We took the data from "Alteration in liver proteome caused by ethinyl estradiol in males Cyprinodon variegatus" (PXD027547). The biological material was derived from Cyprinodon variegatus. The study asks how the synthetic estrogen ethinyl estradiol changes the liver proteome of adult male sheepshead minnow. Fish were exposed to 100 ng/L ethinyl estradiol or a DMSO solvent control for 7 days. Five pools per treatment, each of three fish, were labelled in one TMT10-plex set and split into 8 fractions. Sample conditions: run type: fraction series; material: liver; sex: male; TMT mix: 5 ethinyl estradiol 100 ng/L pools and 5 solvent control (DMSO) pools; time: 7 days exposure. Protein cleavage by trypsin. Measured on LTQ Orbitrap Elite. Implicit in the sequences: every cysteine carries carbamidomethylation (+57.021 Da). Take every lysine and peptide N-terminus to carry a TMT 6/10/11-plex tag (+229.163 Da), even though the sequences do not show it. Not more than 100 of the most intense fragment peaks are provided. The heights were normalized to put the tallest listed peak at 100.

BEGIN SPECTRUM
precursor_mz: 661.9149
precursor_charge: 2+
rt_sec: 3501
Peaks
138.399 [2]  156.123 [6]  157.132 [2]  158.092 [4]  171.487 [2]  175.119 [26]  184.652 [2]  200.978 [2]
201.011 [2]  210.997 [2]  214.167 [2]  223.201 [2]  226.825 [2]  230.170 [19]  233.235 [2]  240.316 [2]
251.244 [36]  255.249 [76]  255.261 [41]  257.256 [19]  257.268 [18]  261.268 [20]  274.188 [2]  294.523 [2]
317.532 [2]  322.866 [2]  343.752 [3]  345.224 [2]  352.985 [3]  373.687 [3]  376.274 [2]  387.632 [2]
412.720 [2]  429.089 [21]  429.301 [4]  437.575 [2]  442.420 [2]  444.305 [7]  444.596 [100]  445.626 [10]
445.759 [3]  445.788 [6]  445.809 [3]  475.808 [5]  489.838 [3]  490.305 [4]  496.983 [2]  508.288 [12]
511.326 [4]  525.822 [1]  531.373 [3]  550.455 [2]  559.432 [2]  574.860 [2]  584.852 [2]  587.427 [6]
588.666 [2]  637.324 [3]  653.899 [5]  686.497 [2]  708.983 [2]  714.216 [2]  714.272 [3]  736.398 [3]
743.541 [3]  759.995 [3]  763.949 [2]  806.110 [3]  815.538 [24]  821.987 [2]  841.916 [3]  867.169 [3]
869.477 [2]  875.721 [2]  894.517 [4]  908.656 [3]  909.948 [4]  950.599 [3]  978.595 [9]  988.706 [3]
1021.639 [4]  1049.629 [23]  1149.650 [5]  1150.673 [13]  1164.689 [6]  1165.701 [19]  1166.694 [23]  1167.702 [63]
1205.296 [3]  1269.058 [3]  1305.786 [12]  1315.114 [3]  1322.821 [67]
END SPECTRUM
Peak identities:
mz,ion
175.119,y1
274.188,y2
345.224,y3
508.288,y4
637.324,y5
736.398,y6
587.427,b1
686.497,b2
815.538,b3
978.595,b4
1049.629,b5
574.860,b6++
158.092,y1-NH3
559.432,a1
1021.639,a5
1322.821,precursor
230.170,tag ion
Assignment: KVEYAVR (90%)
PTMs: only the fixed ones
Monoisotopic mass: 1321.8124 Da
Precursor mass error: +2.2 ppm
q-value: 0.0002
Protein's organism: Cyprinodon variegatus
Measured neutral mass: 1321.815 Da
Order taken from the database: none